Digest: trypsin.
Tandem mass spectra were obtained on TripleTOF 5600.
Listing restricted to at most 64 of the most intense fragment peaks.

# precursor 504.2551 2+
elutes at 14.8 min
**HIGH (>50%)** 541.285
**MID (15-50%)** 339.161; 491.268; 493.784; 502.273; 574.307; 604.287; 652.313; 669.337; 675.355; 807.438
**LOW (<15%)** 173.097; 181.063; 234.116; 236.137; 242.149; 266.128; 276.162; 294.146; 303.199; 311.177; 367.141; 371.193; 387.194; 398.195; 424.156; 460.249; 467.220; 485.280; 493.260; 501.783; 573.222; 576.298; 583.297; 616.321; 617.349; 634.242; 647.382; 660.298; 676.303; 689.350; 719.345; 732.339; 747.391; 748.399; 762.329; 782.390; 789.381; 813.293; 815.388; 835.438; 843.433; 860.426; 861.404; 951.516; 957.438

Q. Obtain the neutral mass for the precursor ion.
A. The expression (m/z − 1.00728) × 2 evaluates to 1006.496 Da.

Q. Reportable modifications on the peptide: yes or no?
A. Yes. Modification(s): cyclisation to pyroglutamate on the N-terminus.

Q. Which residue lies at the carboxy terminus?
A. R, arginine.

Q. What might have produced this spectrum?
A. (-17.03)-QNLQHQTR, fairly confident, 90%

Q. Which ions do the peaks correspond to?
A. y4 at 541.285 | b3 at 339.161 | y5 at 669.337 | y5-NH3 at 652.313 | b5 at 604.287 | b6 at 732.339 | b4 at 467.220 | y2 at 276.162 | y3-NH3 at 387.194 | b7-H2O at 815.388 | a3 at 311.177

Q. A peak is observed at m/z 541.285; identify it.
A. m/z 541.285 represents y4, namely the last 4 residues (HQTR), charge 1+.

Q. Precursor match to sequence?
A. The computed m/z is 504.2545; the error is therefore +1.2 ppm.